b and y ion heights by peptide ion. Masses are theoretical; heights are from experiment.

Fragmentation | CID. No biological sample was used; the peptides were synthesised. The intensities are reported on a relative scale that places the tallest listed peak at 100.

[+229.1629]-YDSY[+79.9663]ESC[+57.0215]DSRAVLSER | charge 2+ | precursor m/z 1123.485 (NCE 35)
1855.777 / 4.0 (b13)
1853.737 / 2.0 (y15)
1742.693 / 4.0 (b12)
1738.710 / 26.0 (y14)
1651.678 / 2.0 (y13)
1643.625 / 2.0 (b11)
1572.588 / 4.0 (b10)
1408.649 / 1.0 (y12)
1329.454 / 95.0 (b8)
1279.606 / 12.0 (y11)
1214.427 / 2.0 (b7)
1192.574 / 3.0 (y10)
1036.430 / 11.0 (b15++)
1032.543 / 5.0 (y9)
967.365 / 15.0 (b5)
928.392 / 4.0 (b13++)
927.372 / 3.0 (y15++)
917.516 / 100.0 (y8)
871.850 / 2.0 (b12++)
869.859 / 9.0 (y14++)
838.322 / 3.0 (b4)
830.484 / 3.0 (y7)
822.316 / 4.0 (b11++)
786.797 / 1.0 (b10++)
674.383 / 9.0 (y6)
603.346 / 4.0 (y5)
595.292 / 2.0 (b3)
508.260 / 46.0 (b2)
504.278 / 6.0 (y4)
393.234 / 4.0 (b1)
391.194 / 4.0 (y3)

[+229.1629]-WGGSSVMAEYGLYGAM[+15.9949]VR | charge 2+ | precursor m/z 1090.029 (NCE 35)
1467.714 / 33.3 (b12)
1376.634 / 33.3 (y12)
1297.608 / 33.3 (b10)
1134.545 / 100.0 (b9)
1045.514 / 66.7 (y9)
1005.503 / 66.7 (b8)
934.465 / 66.7 (b7)
882.450 / 33.3 (y8)
803.425 / 66.7 (b6)
704.357 / 33.3 (b5)

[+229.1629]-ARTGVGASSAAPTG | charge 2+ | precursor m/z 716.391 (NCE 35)
1158.643 / 63.0 (b11)
1131.575 / 6.0 (y13)
1087.606 / 12.0 (b10)
1016.569 / 3.0 (b9)
929.537 / 3.0 (b8)
842.505 / 4.0 (b7)
771.467 / 1.0 (b6)
678.875 / 27.0 (b13++)
661.315 / 1.0 (y8)
628.351 / 12.0 (b12++)
615.378 / 1.0 (b4)
579.825 / 100.0 (b11++)
566.291 / 9.0 (y13++)
544.307 / 52.0 (b10++)
508.788 / 14.0 (b9++)
465.272 / 3.0 (b8++)
457.308 / 1.0 (b2)
345.177 / 2.0 (y4)
274.140 / 19.0 (y3)

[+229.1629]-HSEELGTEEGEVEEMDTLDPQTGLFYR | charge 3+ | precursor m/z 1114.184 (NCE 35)
1814.827 / 2.0 (y15)
1784.802 / 1.0 (b14)
1685.784 / 1.0 (y14)
1655.760 / 3.0 (b13)
1583.716 / 6.0 (b26++)
1556.741 / 4.0 (y13)
1526.717 / 6.0 (b12)
1502.184 / 7.0 (b25++)
1444.145 / 2.0 (y25++)
1428.650 / 6.0 (b24++)
1427.649 / 7.0 (b11)
1425.701 / 8.0 (y12)
1372.108 / 3.0 (b23++)
1343.597 / 7.0 (b22++)
1315.102 / 2.0 (y23++)
1310.674 / 6.0 (y11)
1298.606 / 3.0 (b10)
1293.074 / 10.0 (b21++)
1258.560 / 2.0 (y22++)
1241.585 / 8.0 (b9)
1230.050 / 3.0 (y21++)
1229.044 / 5.0 (b20++)
1209.626 / 10.0 (y10)
1180.518 / 100.0 (b19++)
1179.526 / 3.0 (y20++)
1123.004 / 2.0 (b18++)
1096.542 / 41.0 (y9)
1066.462 / 21.0 (b17++)
1050.483 / 26.0 (y18++)
1021.972 / 3.0 (y17++)
1015.939 / 16.0 (b16++)
983.500 / 13.0 (b7)
981.515 / 68.0 (y8)
958.425 / 15.0 (b15++)
957.451 / 5.0 (y16++)
907.917 / 7.0 (y15++)
892.905 / 30.0 (b14++)
884.462 / 7.0 (y7)
882.452 / 6.0 (b6)
843.396 / 5.0 (y14++)
828.384 / 11.0 (b13++)
825.430 / 7.0 (b5)
763.862 / 6.0 (b12++)
756.404 / 7.0 (y6)
714.328 / 13.0 (b11++)
713.354 / 2.0 (y12++)
712.346 / 4.0 (b4)
655.356 / 7.0 (y5)
649.807 / 4.0 (b10++)
621.296 / 2.0 (b9++)
598.335 / 2.0 (y4)
583.304 / 2.0 (b3)
491.261 / 2.0 (y8++)
485.251 / 6.0 (y3)
454.261 / 1.0 (b2)
367.229 / 1.0 (b1)
338.182 / 1.0 (y2)

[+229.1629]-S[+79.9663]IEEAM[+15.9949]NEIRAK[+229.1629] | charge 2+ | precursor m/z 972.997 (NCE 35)
1569.718 / 2.0 (b11)
1548.825 / 4.0 (y11)
1498.681 / 2.0 (b10)
1435.741 / 5.0 (y10)
1342.580 / 3.0 (b9)
1306.699 / 9.0 (y9)
1229.496 / 4.0 (b8)
1177.656 / 15.0 (y8)
1106.619 / 3.0 (y7)
959.584 / 5.0 (y6)
845.541 / 13.0 (y5)
839.375 / 5.0 (b5)
785.363 / 100.0 (b11++)
774.916 / 9.0 (y11++)
768.338 / 10.0 (b4)
749.844 / 4.0 (b10++)
718.374 / 2.0 (y10++)
716.498 / 17.0 (y4)
639.295 / 3.0 (b3)
603.414 / 5.0 (y3)
589.332 / 3.0 (y8++)
553.813 / 3.0 (y7++)
480.295 / 1.0 (y6++)
447.313 / 6.0 (y2)
397.169 / 3.0 (b1)
376.276 / 12.0 (y1)

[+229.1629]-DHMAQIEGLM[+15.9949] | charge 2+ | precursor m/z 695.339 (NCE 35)
1224.624 / 6.0 (b9)
1111.540 / 7.0 (b8)
1054.519 / 25.0 (b7)
1045.480 / 1.0 (y9)
925.476 / 24.0 (b6)
908.422 / 2.0 (y8)
812.392 / 17.0 (b5)
777.381 / 2.0 (y7)
706.344 / 1.0 (y6)
684.334 / 7.0 (b4)
613.297 / 16.0 (b3)
612.816 / 20.0 (b9++)
578.285 / 6.0 (y5)
556.274 / 100.0 (b8++)
527.763 / 14.0 (b7++)
482.256 / 3.0 (b2)
465.201 / 6.0 (y4)
463.242 / 7.0 (b6++)
406.700 / 11.0 (b5++)
345.197 / 2.0 (b1)
336.159 / 5.0 (y3)
279.137 / 3.0 (y2)

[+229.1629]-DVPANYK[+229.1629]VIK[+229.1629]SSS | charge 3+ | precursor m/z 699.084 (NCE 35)
1206.782 / 1.3 (y7)
952.085 / 2.6 (b11++)
908.569 / 2.6 (b10++)
889.462 / 5.1 (b6)
876.027 / 50.0 (y12++)
849.524 / 15.4 (y6)
826.493 / 100.0 (y11++)
777.966 / 3.8 (y10++)
750.456 / 16.7 (y5)
742.448 / 9.0 (y9++)
729.940 / 10.3 (b9++)
726.398 / 7.7 (b5)
685.426 / 12.8 (y8++)
673.398 / 25.6 (b8++)
637.372 / 16.7 (y4)
623.863 / 32.1 (b7++)
612.355 / 5.1 (b4)
603.895 / 10.3 (y7++)
541.318 / 2.6 (b3)
444.266 / 26.9 (b2)
345.197 / 43.6 (b1)

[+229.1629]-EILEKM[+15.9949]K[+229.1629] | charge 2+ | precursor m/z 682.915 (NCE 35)
1006.617 / 52.0 (y6)
989.554 / 68.0 (b6)
893.533 / 52.0 (y5)
842.518 / 5.0 (b5)
651.406 / 100.0 (y3)
585.381 / 7.0 (b3)
523.311 / 10.0 (y2)
503.812 / 53.0 (y6++)
495.281 / 2.0 (b6++)
472.297 / 25.0 (b2)
447.270 / 4.0 (y5++)
390.728 / 3.0 (y4++)
376.276 / 96.0 (y1)
359.213 / 33.0 (b1)

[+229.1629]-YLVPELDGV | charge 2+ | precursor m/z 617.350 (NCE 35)
1116.614 / 2.0 (b8)
1059.592 / 12.0 (b7)
944.565 / 15.0 (b6)
831.481 / 23.0 (b5)
728.383 / 2.0 (y7)
629.314 / 66.0 (y6)
605.386 / 100.0 (b3)
532.261 / 4.0 (y5)
506.318 / 5.0 (b2)
403.219 / 9.0 (y4)
393.234 / 1.0 (b1)
290.135 / 5.0 (y3)

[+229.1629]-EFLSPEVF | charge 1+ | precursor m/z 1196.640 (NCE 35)
1031.561 / 100.0 (b7)
932.493 / 55.0 (b6)
838.435 / 1.0 (y7)
803.450 / 2.0 (b5)
706.397 / 95.0 (b4)
619.365 / 38.0 (b3)
506.281 / 24.0 (b2)
491.250 / 2.0 (y4)
359.213 / 8.0 (b1)

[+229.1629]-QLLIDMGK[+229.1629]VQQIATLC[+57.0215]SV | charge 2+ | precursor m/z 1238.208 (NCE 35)
1998.182 / 1.0 (b14)
1897.135 / 6.0 (b13)
1892.018 / 5.0 (y15)
1826.097 / 13.0 (b12)
1778.934 / 12.0 (y14)
1713.013 / 7.0 (b11)
1663.907 / 26.0 (y13)
1584.955 / 14.0 (b10)
1532.867 / 11.0 (y12)
1475.845 / 2.0 (y11)
1456.896 / 25.0 (b9)
1357.828 / 22.0 (b8)
1179.668 / 21.0 (b17++)
1136.152 / 30.0 (b16++)
1059.597 / 6.0 (y17++)
1056.137 / 42.0 (b15++)
1019.519 / 7.0 (y9)
1003.055 / 8.0 (y16++)
1000.570 / 12.0 (b7)
999.595 / 69.0 (b14++)
949.071 / 100.0 (b13++)
946.513 / 4.0 (y15++)
943.548 / 20.0 (b6)
913.552 / 46.0 (b12++)
891.460 / 11.0 (y8)
889.971 / 7.0 (y14++)
857.010 / 78.0 (b11++)
832.457 / 9.0 (y13++)
812.508 / 58.0 (b5)
792.981 / 31.0 (b10++)
763.402 / 3.0 (y7)
738.426 / 1.0 (y11++)
728.952 / 5.0 (b9++)
697.481 / 20.0 (b4)
650.318 / 2.0 (y6)
584.397 / 26.0 (b3)
579.281 / 1.0 (y5)
471.313 / 15.0 (b2)
365.149 / 2.0 (y3)
358.229 / 8.0 (b1)

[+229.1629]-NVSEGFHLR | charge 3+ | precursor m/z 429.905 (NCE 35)
863.446 / 21.0 (b6)
845.426 / 5.0 (y7)
758.394 / 24.0 (y6)
716.378 / 51.0 (b5)
659.356 / 55.0 (b4)
629.352 / 74.0 (y5)
572.330 / 31.0 (y4)
557.298 / 22.0 (b8++)
530.314 / 41.0 (b3)
500.756 / 32.0 (b7++)
472.751 / 6.0 (y8++)
443.282 / 71.0 (b2)
425.262 / 47.0 (y3)
379.701 / 9.0 (y6++)
344.213 / 31.0 (b1)
315.180 / 100.0 (y5++)
288.203 / 52.0 (y2)
286.669 / 25.0 (y4++)
213.135 / 54.0 (y3++)
175.119 / 33.0 (y1)

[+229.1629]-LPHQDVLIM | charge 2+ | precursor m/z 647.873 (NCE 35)
1032.604 / 4.0 (b7)
952.492 / 2.0 (y8)
919.520 / 4.0 (b6)
820.451 / 1.0 (b5)
705.424 / 1.0 (b4)
577.366 / 5.0 (b3)
573.348 / 58.0 (b8++)
516.806 / 100.0 (b7++)
460.264 / 48.0 (b6++)
410.729 / 13.0 (b5++)
353.216 / 1.0 (b4++)
343.254 / 2.0 (b1)
263.142 / 1.0 (y2)

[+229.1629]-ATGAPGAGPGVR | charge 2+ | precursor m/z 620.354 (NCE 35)
1065.589 / 23.0 (b11)
966.521 / 10.0 (b10)
939.501 / 68.0 (y11)
838.453 / 42.0 (y10)
812.446 / 48.0 (b8)
781.432 / 13.0 (y9)
755.425 / 37.0 (b7)
710.394 / 88.0 (y8)
684.388 / 14.0 (b6)
627.366 / 2.0 (b5)
613.342 / 5.0 (y7)
556.320 / 5.0 (y6)
530.314 / 100.0 (b4)
485.283 / 8.0 (y5)
459.276 / 25.0 (b3)
428.262 / 10.0 (y4)
419.730 / 3.0 (y10++)
402.255 / 18.0 (b2)
355.701 / 2.0 (y8++)
301.207 / 33.0 (b1)
274.187 / 2.0 (y2)
175.119 / 2.0 (y1)